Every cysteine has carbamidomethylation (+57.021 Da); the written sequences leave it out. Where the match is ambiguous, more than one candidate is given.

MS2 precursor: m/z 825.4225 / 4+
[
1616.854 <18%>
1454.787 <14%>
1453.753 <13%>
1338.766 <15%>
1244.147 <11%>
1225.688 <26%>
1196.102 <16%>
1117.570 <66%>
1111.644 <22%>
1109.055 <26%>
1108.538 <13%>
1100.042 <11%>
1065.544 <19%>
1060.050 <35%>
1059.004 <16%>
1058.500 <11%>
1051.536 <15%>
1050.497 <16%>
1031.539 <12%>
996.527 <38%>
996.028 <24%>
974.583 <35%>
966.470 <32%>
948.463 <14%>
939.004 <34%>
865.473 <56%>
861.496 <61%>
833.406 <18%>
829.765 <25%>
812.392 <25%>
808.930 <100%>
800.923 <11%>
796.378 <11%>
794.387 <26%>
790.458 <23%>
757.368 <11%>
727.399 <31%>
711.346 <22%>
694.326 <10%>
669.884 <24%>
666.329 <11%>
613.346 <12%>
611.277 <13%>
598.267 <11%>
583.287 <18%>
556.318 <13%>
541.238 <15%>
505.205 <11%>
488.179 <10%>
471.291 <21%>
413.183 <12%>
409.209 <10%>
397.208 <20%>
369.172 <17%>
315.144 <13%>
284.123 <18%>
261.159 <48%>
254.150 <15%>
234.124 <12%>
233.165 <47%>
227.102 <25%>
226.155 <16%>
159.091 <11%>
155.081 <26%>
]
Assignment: LGPEWQTPGVN(+0.98)GANFIYDINHLAYRPNLK (firm, 98%)
PTMs: deamidation on N11
Chemical formula: C152H224N40O43
Error: +1.2 ppm
Cleavages seen: 21 of 28
Protein match: NADH-quinone oxidoreductase subunit I (nuoI, Q6MIR9)
Protein's organism: Bdellovibrio bacteriovorus
Observed mass: 3297.661 Da
Peaks accounted for:
- int. GP, 155.08
- imm W, 159.09
- int. PE, 227.10
- int. FI-CO, 233.17
- int. PGV, 254.15
- int. FI, 261.16
- int. GPE, 284.12
- int. WQ, 315.14
- b4, 397.21
- int. PEW, 413.18
- y4, 471.29
- int. PEWQ, 541.24
- y9^2+, 556.32
- b5, 583.29
- y10^2+, 613.35
- y11^2+, 669.88
- b6-NH3, 694.33
- b6, 711.35
- y12^2+, 727.40
- y6, 790.46
- b7-H2O, 794.39
- y13^2+, 808.93
- b7, 812.39
- y22^3+, 829.77
- y7, 861.50
- y14^2+, 865.47
- y15^2+, 939.00
- b9-H2O, 948.46
- b9, 966.47
- y8, 974.58
- y16^2+, 996.03
- y16^2+ M+1, 996.53
- y17^2+, 1031.54
- b28^3+, 1051.54
- y18^2+, 1060.05
- b10, 1065.54
- y19-NH3^2+, 1109.06
- y9, 1111.64
- y19^2+, 1117.57
- y10, 1225.69
- y22^2+, 1244.15
- y11, 1338.77
- y13, 1616.85

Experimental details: Recorded for this sample: organism: Bdellovibrio bacteriovorus; material: cells; extract: whole cell extract; method: Q Exactive, HCD, 120 min gradient. The sample was digested using trypsin. The fragments were produced by HCD.